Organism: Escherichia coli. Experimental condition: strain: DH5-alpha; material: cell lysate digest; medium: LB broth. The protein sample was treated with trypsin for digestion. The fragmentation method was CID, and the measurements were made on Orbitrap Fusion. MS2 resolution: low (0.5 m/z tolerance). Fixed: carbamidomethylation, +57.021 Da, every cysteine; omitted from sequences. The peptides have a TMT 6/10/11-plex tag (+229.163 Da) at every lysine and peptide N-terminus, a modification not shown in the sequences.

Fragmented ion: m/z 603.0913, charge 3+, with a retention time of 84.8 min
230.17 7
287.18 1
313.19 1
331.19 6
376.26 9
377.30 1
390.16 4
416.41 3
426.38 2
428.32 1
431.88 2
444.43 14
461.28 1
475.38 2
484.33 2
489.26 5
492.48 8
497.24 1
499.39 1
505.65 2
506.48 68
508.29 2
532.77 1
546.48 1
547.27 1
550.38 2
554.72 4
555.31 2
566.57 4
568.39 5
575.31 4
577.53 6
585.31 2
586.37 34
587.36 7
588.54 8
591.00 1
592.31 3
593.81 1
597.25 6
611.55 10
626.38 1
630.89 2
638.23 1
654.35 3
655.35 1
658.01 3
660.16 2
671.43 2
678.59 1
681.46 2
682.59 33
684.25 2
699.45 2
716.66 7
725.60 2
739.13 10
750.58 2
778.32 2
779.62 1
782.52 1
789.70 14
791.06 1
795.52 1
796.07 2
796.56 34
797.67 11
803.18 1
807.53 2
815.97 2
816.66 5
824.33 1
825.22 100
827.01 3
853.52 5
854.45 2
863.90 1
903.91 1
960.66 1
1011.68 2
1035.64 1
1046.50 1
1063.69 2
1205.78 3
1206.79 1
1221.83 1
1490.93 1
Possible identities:
#1 TLPLKPLPLK - 99%
Formula: C79[13C]12H158N15[15N]3O18
Error: +11.4 ppm
Matched intensity: 53%
Bond coverage: 8 of 9
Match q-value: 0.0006
From protein: Anaerobic glycerol-3-phosphate dehydrogenase subunit C (glpC, P0A997)
Protein's organism: Escherichia coli
Measured neutral mass: 1806.252 Da
Order taken from the database: P3-L4
Fragment assignments: b1 (331.19) | y1 (376.26) | y1+i (377.30) | a2 (416.41) | b2 (444.43) | y2 (489.26) | b5²⁺ (506.48) | b6²⁺ (554.72) | y6²⁺ (577.53) | y3 (586.37) | y3+i (587.36) | parent-H2O³⁺ (597.25) | b7²⁺ (611.55) | b4 (654.35) | b4+i (655.35) | y8²⁺ (682.59) | y4 (699.45) | b9²⁺ (716.66) | y9²⁺ (739.13) | y5 (796.56) | y5+i (797.67) | b5 (1011.68) | b7 (1221.83)